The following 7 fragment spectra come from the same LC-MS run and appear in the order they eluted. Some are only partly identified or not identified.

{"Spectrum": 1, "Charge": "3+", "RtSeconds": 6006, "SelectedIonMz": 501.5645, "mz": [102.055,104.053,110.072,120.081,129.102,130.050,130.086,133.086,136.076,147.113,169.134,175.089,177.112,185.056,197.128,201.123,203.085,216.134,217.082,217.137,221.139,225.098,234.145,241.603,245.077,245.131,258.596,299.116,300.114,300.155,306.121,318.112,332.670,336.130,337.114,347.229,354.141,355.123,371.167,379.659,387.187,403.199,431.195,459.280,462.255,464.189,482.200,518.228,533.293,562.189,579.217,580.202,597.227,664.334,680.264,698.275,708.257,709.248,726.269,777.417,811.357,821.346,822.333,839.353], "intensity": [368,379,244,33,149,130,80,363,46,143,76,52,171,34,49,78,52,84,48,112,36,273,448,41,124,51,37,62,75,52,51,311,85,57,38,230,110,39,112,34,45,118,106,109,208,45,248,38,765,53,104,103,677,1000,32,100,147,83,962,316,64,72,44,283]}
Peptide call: HSEQDELMADISK
Certainty: good
Lower-ranked matches: HSQ(+0.98)QDELMADISK - speculative
Order taken from the database: H1-S2
Annotated peaks, taking the likeliest candidate: 102.055: imm E | 104.053: imm M | 110.072: imm H | 129.102: y1-H2O | 130.086: y1-NH3 | 147.113: y1 | 175.089: int. MA-CO | 201.123: int. IS | 203.085: int. MA | 216.134: y2-H2O | 217.082: int. SE | 217.137: int. LM-CO | 225.098: b2 | 234.145: y2 | 241.603: b4++ | 245.077: int. DE | 245.131: int. LM | 299.116: b5++ | 300.155: int. ADI | 318.112: int. MAD | 332.670: y6++ | 336.130: b3-H2O | 347.229: y3 | 354.141: b3 | 355.123: b6-NH3++ | 387.187: int. ADIS | 431.195: int. LMAD | 462.255: y4 | 464.189: b4-H2O | 482.200: b4 | 533.293: y5 | 579.217: b5-H2O | 580.202: b5-NH3 | 597.227: b5 | 664.334: y6 | 698.275: a6 | 708.257: b6-H2O | 709.248: b6-NH3 | 726.269: b6 | 777.417: y7 | 811.357: a7 | 821.346: b7-H2O | 822.333: b7-NH3 | 839.353: b7

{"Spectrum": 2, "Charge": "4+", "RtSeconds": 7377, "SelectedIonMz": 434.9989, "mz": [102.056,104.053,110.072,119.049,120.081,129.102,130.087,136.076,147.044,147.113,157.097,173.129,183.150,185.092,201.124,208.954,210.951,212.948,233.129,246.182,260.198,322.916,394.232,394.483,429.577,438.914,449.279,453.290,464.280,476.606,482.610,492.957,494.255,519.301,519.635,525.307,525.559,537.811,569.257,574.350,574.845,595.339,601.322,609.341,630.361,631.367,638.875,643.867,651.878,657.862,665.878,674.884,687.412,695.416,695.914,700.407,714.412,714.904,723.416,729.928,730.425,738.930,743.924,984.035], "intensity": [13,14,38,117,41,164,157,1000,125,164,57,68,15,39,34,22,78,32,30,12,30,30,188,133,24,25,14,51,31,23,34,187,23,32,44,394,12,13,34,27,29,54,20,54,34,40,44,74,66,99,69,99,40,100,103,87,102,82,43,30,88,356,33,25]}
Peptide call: YPSLELERRGYLLK
Certainty: firm
Order taken from the database: L6-E7, R8-G10, Y11-L12
Annotated peaks: 102.056: imm E | 129.102: y1-H2O | 130.087: y1-NH3 | 136.076: imm Y | 147.113: y1 | 157.097: int. PS-CO | 173.129: int. SL-CO | 185.092: int. PS | 201.124: int. SL | 233.129: a2 | 260.198: y2 | 394.232: y13++++ | 394.483: y13++++ iso1 | 453.290: y7++ | 492.957: y12+++ | 525.307: y13+++ | 574.350: y9++ | 601.322: b10++ | 630.361: y10-NH3++ | 638.875: y10++ | 695.416: y11++ | 695.914: y11++ iso1 | 729.928: y12-H2O++ | 730.425: y12-NH3++ | 738.930: y12++

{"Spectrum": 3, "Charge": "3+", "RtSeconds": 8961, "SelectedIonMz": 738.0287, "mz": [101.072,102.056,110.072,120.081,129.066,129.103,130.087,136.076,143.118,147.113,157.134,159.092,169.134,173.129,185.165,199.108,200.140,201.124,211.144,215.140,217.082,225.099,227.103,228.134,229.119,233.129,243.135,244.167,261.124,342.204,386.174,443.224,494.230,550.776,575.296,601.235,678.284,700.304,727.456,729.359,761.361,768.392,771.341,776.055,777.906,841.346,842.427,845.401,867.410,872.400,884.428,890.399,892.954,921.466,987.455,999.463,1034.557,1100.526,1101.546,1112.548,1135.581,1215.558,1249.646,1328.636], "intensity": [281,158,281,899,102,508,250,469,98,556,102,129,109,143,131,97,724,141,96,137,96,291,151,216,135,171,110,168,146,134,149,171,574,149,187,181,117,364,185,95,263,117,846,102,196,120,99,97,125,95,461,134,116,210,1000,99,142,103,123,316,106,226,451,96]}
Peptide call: SHNDFVAILDLPEGEHQYK
Certainty: fair
Lower-ranked matches: SHN(+0.98)NFVAILDLPEGEHQYK - speculative; SHNN(+0.98)FVAILDLPEGEHQYK - speculative
Annotated peaks, taking the likeliest candidate: 101.072: imm Q | 102.056: imm E | 110.072: imm H | 120.081: imm F | 129.103: y1-H2O | 130.087: y1-NH3 | 136.076: imm Y | 147.113: y1 | 199.108: int. PE-CO | 201.124: int. LD-CO | 211.144: int. LP | 225.099: b2 | 227.103: int. PE | 229.119: int. LD | 342.204: int. ILD | 386.174: b7++ | 494.230: y8++ | 550.776: y9++ | 575.296: y4 | 601.235: b5 | 678.284: int. PEGEHQ | 700.304: b6 | 761.361: y6 | 771.341: b7 | 867.410: b8-NH3 | 872.400: y7-H2O | 884.428: b8 | 890.399: y7 | 987.455: y8 | 1100.526: y9 | 1112.548: b10 | 1215.558: y10 | 1328.636: y11

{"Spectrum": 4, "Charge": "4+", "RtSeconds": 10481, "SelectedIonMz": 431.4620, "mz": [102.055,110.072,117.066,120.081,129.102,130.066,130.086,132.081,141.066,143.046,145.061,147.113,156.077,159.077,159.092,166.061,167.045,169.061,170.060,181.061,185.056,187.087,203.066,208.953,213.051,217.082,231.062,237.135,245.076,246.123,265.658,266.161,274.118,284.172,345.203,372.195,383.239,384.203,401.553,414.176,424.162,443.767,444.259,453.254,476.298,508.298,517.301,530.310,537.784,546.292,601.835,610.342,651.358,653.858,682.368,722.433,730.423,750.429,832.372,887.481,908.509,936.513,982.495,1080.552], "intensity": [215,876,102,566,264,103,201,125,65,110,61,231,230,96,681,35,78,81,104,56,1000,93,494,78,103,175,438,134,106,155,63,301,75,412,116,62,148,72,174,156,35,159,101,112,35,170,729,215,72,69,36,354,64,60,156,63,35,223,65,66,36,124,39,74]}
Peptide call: DN(+0.98)EGSWFRSLFVHK
Certainty: firm
Order taken from the database: D1-N2, S9-L10
Annotated peaks: 102.055: imm E | 110.072: imm H | 117.066: int. GS-CO | 120.081: imm F | 129.102: y1-H2O | 130.086: y1-NH3 | 145.061: int. GS | 147.113: y1 | 159.092: imm W | 203.066: a2 | 213.051: b2-H2O | 217.082: int. N(+0.98)E-CO | 231.062: b2 | 237.135: int. VH | 245.076: int. N(+0.98)E | 246.123: int. SW-CO | 265.658: y4++ | 266.161: y2-H2O | 274.118: int. SW | 284.172: y2 | 345.203: y8+++ | 383.239: y3 | 384.203: int. FVH | 443.767: y7++ | 508.298: y8-H2O++ | 517.301: y8++ | 530.310: y4 | 610.342: y9++ | 653.858: y10++ | 682.368: y11++ | 730.423: y6

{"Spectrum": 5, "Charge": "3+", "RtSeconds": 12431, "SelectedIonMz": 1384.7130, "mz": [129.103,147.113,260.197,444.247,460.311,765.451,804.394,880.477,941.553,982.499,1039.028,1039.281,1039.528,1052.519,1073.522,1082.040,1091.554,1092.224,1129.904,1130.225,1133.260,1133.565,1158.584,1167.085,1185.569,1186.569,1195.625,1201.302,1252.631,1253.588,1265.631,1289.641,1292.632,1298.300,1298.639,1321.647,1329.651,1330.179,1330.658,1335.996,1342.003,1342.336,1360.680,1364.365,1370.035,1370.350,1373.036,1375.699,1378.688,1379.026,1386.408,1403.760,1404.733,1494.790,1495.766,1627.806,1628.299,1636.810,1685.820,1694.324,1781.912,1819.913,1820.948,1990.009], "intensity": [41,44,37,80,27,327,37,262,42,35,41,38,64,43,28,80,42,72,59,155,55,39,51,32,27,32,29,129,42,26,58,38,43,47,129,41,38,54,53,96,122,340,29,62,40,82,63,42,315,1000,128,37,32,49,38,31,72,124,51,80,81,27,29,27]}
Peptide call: NYTGDRLNFGLAREQARAEGIPVEMVVIGDDSAFTVLK
Certainty: good
Order taken from the database: N1-E14, Q15-E19, G20-I21, P22-E24, M25-I28, G29-D30, S32-F34, T35-V36
Annotated peaks: 129.103: y1-H2O | 147.113: y1 | 260.197: y2 | 460.311: y4 | 765.451: y7 | 804.394: b14++ | 880.477: y8 | 1052.519: y10 | 1073.522: b19-NH3++ | 1082.040: b19++ | 1158.584: b21-NH3++ | 1167.085: b21++ | 1329.651: b24++ | 1378.688: precursor-H2O+++ | 1379.026: precursor-NH3+++ | 1494.790: y14 | 1627.806: b30-H2O++ | 1628.299: b30-NH3++ | 1636.810: b30++ | 1685.820: b31-NH3++ | 1694.324: b31++

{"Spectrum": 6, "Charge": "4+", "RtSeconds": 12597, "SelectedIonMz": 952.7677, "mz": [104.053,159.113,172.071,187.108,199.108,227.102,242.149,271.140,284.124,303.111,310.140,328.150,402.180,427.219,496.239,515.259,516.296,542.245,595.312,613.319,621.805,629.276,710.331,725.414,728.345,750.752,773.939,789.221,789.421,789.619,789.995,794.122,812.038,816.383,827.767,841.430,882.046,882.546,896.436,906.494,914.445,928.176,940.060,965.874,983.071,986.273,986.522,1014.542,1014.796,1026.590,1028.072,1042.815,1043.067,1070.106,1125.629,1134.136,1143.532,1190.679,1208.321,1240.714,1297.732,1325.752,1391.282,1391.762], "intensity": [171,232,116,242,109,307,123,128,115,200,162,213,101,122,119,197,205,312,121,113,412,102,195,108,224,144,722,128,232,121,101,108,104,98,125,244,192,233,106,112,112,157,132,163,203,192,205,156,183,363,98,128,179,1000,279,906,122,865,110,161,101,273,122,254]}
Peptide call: VSPETVDSVIMGNVLQSSSDAIYLARHVGLRVGIPK
Certainty: good
Order taken from the database: V1-S2, P3-V6, S8-V9, G12-V14, S19-D20, A21-K36
Annotated peaks: 104.053: imm M | 159.113: a2 | 172.071: int. GN | 187.108: b2 | 199.108: int. PE-CO | 227.102: int. PE | 242.149: int. LQ | 271.140: int. GNV | 303.111: int. MGN | 310.140: int. PET-H2O | 328.150: int. PET | 402.180: int. MGNV | 427.219: int. PETV | 496.239: b5-H2O | 542.245: int. PETVD | 595.312: b6-H2O | 613.319: b6 | 629.276: int. PETVDS | 710.331: b7-H2O | 728.345: b7 | 794.122: y22+++ | 882.046: y16++ | 882.546: y16++ iso1 | 896.436: b9-H2O | 914.445: b9 | 983.071: y18++ | 1026.590: y19++ | 1070.106: y20++ | 1125.629: y21-NH3++ | 1134.136: y21++ | 1190.679: y22++ | 1325.752: y25++ | 1391.282: y26++

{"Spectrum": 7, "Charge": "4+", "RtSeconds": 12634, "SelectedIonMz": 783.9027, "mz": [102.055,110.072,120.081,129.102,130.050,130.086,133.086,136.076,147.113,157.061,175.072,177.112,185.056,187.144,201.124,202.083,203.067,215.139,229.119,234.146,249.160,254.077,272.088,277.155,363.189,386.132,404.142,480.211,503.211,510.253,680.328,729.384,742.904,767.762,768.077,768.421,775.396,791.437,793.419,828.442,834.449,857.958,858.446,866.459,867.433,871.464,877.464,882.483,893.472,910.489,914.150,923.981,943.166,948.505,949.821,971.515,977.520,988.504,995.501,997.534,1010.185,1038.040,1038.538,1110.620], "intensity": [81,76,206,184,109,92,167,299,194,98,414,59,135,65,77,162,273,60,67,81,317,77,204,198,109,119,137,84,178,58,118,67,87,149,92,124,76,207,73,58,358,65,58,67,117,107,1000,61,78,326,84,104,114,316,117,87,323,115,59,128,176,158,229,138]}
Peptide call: DSSNVEEAFLRVATELIMRHGGPLFSEK
Certainty: good
Order taken from the database: D1-S2, F9-V12, T14-E15, L16-H20, G21-L24, S26-E27
Annotated peaks: 102.055: imm E | 110.072: imm H | 120.081: imm F | 129.102: y1-H2O | 130.086: y1-NH3 | 147.113: y1 | 175.072: a2 | 185.056: b2-H2O | 201.124: int. VE-CO | 202.083: int. SN | 203.067: b2 | 229.119: int. VE | 272.088: b3-H2O | 363.189: y3 | 386.132: b4-H2O | 404.142: b4 | 503.211: b5 | 510.253: y4 | 742.904: y13++ | 767.762: y20+++ | 791.437: y21+++ | 834.449: y8 | 857.958: y15++ | 877.464: y23+++ | 893.472: y16++ | 910.489: y24+++ | 948.505: y25+++ | 977.520: y26+++

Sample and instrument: Sample from Homo sapiens. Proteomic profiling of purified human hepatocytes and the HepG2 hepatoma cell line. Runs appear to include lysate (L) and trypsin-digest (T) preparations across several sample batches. Sample conditions: method: Q Exactive, LC-MS/MS. Proteins were subjected to digestion with trypsin. Fragmentation used: HCD.